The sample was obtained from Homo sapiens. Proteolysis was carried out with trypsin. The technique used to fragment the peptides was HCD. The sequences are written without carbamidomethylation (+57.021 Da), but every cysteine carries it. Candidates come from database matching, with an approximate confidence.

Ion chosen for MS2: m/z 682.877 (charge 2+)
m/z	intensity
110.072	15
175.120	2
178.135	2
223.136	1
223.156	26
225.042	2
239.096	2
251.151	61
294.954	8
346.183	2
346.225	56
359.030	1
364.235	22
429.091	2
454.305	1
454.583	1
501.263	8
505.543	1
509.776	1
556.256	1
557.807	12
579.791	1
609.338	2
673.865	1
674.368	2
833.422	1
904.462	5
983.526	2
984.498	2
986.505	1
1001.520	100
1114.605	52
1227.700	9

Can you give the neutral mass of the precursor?
1363.739 Da = 2 × (m/z − 1.00728).

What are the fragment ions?
175.120 = y1 | 609.338 = y5 | 833.422 = y7 | 904.462 = y8 | 1001.520 = y9 | 501.263 = y9^2+ | 1114.605 = y10 | 557.807 = y10^2+ | 1227.700 = y11 | 251.151 = b2 | 364.235 = b3 | 509.776 = b9^2+ | 984.498 = y9-NH3 | 346.225 = b3-H2O | 223.156 = a2 | 673.865 = prec-H2O^2+ | 674.368 = prec-NH3^2+ | 556.256 = internal-PASHY | 110.072 = imm. H

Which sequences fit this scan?
HLLPASHYVATR
Est. probability: 99%
Other contenders: none